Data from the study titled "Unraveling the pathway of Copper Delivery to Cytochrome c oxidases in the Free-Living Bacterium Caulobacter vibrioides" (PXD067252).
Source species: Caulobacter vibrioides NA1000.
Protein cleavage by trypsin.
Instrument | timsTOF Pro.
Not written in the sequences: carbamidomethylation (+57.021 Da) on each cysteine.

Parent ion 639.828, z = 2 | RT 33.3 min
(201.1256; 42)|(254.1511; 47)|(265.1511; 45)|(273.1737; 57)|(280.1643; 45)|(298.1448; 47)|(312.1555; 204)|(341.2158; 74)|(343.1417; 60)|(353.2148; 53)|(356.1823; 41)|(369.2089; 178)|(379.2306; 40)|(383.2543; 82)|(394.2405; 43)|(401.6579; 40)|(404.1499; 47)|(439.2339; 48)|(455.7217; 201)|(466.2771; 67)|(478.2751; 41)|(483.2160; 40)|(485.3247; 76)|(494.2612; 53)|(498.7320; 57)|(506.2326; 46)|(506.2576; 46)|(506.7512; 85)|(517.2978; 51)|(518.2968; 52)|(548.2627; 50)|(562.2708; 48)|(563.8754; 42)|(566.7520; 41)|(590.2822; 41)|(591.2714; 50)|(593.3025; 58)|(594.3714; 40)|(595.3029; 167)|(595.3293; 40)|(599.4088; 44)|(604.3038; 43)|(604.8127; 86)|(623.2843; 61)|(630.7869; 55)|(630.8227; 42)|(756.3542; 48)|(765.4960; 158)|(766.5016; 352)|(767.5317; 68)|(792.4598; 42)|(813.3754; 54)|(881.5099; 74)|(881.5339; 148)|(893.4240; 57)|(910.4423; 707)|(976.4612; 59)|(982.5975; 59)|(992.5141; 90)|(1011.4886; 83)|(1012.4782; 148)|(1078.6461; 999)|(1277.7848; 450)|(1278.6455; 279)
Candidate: APVTPGYDFVGR
Match probability: 0.99
PTMs: none
Theoretical neutral mass: 1277.6404 Da
Bonds covered: 7 of 11
Organism: Caulobacter vibrioides
Measured neutral mass: 1277.641 Da
Residues the ladder does not order: P2-V3, F9-R12
Peak assignments:
(201.1256; 42) (none)|(254.1511; 47) (none)|(265.1511; 45) (none)|(273.1737; 57) (none)|(280.1643; 45) (none)|(298.1448; 47) (none)|(312.1555; 204) (none)|(341.2158; 74) (a4)|(343.1417; 60) (none)|(353.2148; 53) (none)|(356.1823; 41) (none)|(369.2089; 178) (b4)|(379.2306; 40) (none)|(383.2543; 82) (none)|(394.2405; 43) (none)|(401.6579; 40) (none)|(404.1499; 47) (none)|(439.2339; 48) (none)|(455.7217; 201) (y8++)|(466.2771; 67) (none)|(478.2751; 41) (y4)|(483.2160; 40) (none)|(485.3247; 76) (none)|(494.2612; 53) (none)|(498.7320; 57) (none)|(506.2326; 46) (none)|(506.2576; 46) (y9++)|(506.7512; 85) (none)|(517.2978; 51) (none)|(518.2968; 52) (none)|(548.2627; 50) (none)|(562.2708; 48) (none)|(563.8754; 42) (none)|(566.7520; 41) (none)|(590.2822; 41) (none)|(591.2714; 50) (none)|(593.3025; 58) (y5)|(594.3714; 40) (none)|(595.3029; 167) (y11-H2O++)|(595.3293; 40) (none)|(599.4088; 44) (none)|(604.3038; 43) (y11++)|(604.8127; 86) (none)|(623.2843; 61) (none)|(630.7869; 55) (none)|(630.8227; 42) (parent-H2O++)|(756.3542; 48) (y6)|(765.4960; 158) (none)|(766.5016; 352) (none)|(767.5317; 68) (none)|(792.4598; 42) (none)|(813.3754; 54) (y7)|(881.5099; 74) (none)|(881.5339; 148) (none)|(893.4240; 57) (y8-NH3)|(910.4423; 707) (y8)|(976.4612; 59) (none)|(982.5975; 59) (none)|(992.5141; 90) (none)|(1011.4886; 83) (y9)|(1012.4782; 148) (none)|(1078.6461; 999) (none)|(1277.7848; 450) (none)|(1278.6455; 279) (parent)